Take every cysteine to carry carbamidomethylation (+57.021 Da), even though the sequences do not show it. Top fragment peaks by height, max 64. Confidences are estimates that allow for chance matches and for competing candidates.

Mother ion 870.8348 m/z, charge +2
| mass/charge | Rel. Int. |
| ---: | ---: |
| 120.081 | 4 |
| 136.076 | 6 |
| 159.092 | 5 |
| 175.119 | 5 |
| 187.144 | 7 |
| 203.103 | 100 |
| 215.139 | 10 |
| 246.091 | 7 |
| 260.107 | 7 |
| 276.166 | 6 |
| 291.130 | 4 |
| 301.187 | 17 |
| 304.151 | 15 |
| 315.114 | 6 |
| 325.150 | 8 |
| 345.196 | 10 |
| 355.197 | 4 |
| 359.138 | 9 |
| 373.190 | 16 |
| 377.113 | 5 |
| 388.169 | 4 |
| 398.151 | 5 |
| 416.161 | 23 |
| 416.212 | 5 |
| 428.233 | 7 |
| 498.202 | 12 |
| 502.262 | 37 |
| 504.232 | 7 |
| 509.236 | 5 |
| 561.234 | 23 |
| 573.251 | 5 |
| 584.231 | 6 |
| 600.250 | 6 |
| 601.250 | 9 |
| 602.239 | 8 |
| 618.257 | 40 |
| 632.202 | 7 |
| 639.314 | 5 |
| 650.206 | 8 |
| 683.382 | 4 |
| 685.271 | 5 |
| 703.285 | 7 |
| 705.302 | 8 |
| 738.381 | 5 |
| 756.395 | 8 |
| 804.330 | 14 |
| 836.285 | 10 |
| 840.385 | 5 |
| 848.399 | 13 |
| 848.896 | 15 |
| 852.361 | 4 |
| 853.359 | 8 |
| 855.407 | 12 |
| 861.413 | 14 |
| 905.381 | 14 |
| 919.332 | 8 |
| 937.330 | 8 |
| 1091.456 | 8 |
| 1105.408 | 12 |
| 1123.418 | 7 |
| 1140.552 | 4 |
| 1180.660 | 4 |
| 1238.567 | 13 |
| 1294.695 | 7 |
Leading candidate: GSECSEWTWGPCTPS
Confidence in the match: secure, 99%
Modifications: only the fixed ones
Chemical formula: C73H101N19O27S2
Monoisotopic mass: 1739.6556 Da
Error: -0.3 ppm
Intensity explained: 48%
Protein's organism: Rattus norvegicus
Precursor neutral mass: 1739.655 Da
Order not fixed by the main ion series: G1-E6, P11-C12, P14-S15
Fragment matches: y2 203.103; y3 304.151; y5 561.234; y6 618.257; y7 804.330; y8 905.381; y9 1091.456; b6 650.206; b7 836.285; b8 937.330; b9 1123.418; y6-H2O 600.250; b6-H2O 632.202; b8-H2O 919.332; b9-H2O 1105.408; internal GPC 315.114; internal PCT 359.138; internal SEC 377.113; internal GPCT 416.161; immonium W 159.092

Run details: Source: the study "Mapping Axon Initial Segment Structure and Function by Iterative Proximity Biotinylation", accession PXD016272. The sample was prepared from Rattus norvegicus. Enzyme: trypsin. Fragmentation = HCD.